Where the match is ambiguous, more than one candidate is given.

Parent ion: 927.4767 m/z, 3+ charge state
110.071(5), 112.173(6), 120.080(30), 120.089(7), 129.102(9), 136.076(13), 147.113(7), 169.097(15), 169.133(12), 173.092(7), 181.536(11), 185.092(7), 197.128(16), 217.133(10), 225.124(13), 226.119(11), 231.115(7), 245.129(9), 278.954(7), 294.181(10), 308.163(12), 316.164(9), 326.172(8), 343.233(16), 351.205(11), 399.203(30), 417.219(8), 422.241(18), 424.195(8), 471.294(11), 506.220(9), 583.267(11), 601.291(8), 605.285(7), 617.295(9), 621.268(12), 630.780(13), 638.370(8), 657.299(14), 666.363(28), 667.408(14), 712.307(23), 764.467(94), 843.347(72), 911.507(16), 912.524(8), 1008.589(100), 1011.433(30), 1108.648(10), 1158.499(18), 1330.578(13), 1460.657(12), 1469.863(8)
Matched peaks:
* 147.11 = y1
* 343.23 = y3
* 471.29 = y5
* 667.41 = y7
* 764.47 = y8
* 1008.59 = y10
* 583.27 = b6
* 712.31 = b7
* 843.35 = b8
* 1011.43 = b10
* 506.22 = b10^2
* 1158.50 = b11
* 1330.58 = b13
* 129.10 = y1-18
* 621.27 = b12-18^2
* 169.10 = internal PA
* 169.13 = internal VP-28
* 173.09 = internal TA
* 197.13 = internal VP
* 217.13 = internal PF-28
* 226.12 = internal GPA
* 245.13 = internal PF
* 294.18 = internal PPV
* 316.16 = internal PAF
* 351.21 = internal PPVG
* 422.24 = internal PPVGA
* 617.30 = internal PAFTAE
* 110.07 = immonium H
* 120.08 = immonium F
* 136.08 = immonium Y
Interpretation: HGGPAYEMPAFTAELTVPFPPVGAPVK (good, 90%)
Mods: none
Molecular formula: C131H194N30O35S
Precursor error: +1.4 ppm
Matched intensity: 71%
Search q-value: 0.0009
From protein: Collagen alpha-1(VIII) chain (Col8a1, Q00780)
Observed mass: 2779.408 Da
Order not fixed by the main ion series: H1-Y6, P9-A10, T12-A13, E14-V17, P18-F19, P21-V22, G23-A24, P25-V26

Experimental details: The analysed material came from Mus musculus. The sample: material: liver extracellular matrix scaffold; genotype: wild type (Mfap2+/+ littermate); treatment: carbon tetrachloride (CCl4) injection; time: 8 weeks of CCl4; extract: decellularized insoluble matrix, in-solution digest. The proteins were cleaved with trypsin. Note that the data were acquired on LTQ Orbitrap Elite with HCD fragmentation.